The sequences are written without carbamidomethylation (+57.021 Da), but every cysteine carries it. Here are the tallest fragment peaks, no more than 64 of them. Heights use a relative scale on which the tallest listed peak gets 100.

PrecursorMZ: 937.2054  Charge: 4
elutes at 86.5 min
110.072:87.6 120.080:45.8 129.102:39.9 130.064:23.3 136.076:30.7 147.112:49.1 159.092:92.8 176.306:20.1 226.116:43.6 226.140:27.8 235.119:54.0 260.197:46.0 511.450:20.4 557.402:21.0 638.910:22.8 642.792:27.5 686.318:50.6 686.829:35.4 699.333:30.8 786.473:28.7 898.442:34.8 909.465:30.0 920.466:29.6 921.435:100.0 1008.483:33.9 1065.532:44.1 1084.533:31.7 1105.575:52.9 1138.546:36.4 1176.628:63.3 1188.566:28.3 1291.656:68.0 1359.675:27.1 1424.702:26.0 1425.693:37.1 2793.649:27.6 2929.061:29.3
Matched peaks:
  110.072 immonium H
  120.080 immonium F
  129.102 y1-H2O+
  136.076 immonium Y
  147.112 y1+
  159.092 immonium W
  235.119 internal PH
  260.197 y2+
  557.402 y5+
  686.318 b12++
  699.333 b6+
  786.473 y7+
  898.442 b8+
  1008.483 y18++
  1084.533 b9+
  1105.575 y10+
  1138.546 y20++
  1176.628 y11+
  1291.656 y12+
  1424.702 y25++
Rank 1: LSPHYTQAWSEAVFIHEGYTHDAGFDNDIALIK
Confidence: very likely
Other contenders: nothing close
Calculated mass: 3744.7849 Da; Error: +2.0 ppm; Explained intensity: 62%; From protein: Mannan-binding lectin serine protease 2 (MASP2, O00187); Residues: 505-537

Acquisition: The analysed material came from Homo sapiens. Protease for the digest: trypsin. Fragmentation | HCD.